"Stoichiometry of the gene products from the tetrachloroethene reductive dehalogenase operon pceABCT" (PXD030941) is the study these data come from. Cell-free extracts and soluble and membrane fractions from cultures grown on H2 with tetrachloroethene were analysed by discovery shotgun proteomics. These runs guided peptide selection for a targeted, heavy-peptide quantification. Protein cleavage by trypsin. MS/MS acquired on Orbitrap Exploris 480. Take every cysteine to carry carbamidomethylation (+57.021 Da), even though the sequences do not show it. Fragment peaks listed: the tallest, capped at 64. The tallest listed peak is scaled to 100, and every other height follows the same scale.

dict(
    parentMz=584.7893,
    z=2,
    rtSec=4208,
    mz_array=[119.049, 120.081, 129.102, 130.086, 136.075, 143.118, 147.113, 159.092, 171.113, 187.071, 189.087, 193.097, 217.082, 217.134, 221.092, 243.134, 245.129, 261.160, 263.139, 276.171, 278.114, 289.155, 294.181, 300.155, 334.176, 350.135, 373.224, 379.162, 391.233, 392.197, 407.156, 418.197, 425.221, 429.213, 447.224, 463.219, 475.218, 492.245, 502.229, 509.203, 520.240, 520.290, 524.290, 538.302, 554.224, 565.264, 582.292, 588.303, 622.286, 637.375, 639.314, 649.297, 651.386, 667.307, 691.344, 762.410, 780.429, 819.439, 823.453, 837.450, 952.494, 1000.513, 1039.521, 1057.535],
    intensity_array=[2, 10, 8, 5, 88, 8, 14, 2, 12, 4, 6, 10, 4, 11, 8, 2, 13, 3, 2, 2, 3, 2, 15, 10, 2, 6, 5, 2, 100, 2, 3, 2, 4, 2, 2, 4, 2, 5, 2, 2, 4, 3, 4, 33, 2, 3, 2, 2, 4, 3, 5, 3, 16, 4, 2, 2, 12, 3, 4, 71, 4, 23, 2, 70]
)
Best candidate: SEEWLVMFK
Assignment confidence: 90%
Precursor mass error: +0.5 ppm
Cleavages seen: 7 of 8
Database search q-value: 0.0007
Measured neutral mass: 1167.564 Da
Identified fragments: y2 = 294.181 | y1 = 147.113 | imm. F = 120.081 | y1-H2O = 129.102 | a2 = 189.087 | y1-NH3 = 130.086 | b2 = 217.082 | y6 = 823.453 | y3 = 425.221 | y7 = 952.494 | y4 = 524.290 | y5 = 637.375 | imm. W = 159.092 | y2-H2O = 276.171